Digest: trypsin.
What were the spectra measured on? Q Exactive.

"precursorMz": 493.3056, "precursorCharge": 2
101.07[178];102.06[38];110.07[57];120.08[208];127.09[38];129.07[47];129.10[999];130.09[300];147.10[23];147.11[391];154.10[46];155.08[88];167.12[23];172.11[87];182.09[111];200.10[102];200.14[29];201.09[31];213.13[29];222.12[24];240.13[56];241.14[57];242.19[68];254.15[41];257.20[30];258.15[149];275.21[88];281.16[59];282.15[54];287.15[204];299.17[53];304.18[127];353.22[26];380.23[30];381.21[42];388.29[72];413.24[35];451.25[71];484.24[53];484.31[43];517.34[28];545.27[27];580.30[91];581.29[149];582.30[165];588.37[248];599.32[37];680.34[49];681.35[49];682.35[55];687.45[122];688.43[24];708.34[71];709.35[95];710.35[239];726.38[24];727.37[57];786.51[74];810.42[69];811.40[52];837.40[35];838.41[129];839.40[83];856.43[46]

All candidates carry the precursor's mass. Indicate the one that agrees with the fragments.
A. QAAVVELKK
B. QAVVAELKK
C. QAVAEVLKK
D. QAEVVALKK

Answer: B
Matching b and y ions: 6 for A, 9 for B, 7 for C and 5 for D.

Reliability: 0.99
Matched peaks: 147.11 = y1, 275.21 = y2, 388.29 = y3, 517.34 = y4, 588.37 = y5, 687.45 = y6, 786.51 = y7, 200.10 = b2, 299.17 = b3, 129.10 = y1-18, 130.09 = y1-17, 257.20 = y2-18, 182.09 = b2-18, 281.16 = b3-18, 282.15 = b3-17, 380.23 = b4-18, 381.21 = b4-17, 580.30 = b6-18, 581.29 = b6-17, 101.07 = a1, 172.11 = a2, 413.24 = int(VAEL), 102.06 = immonium E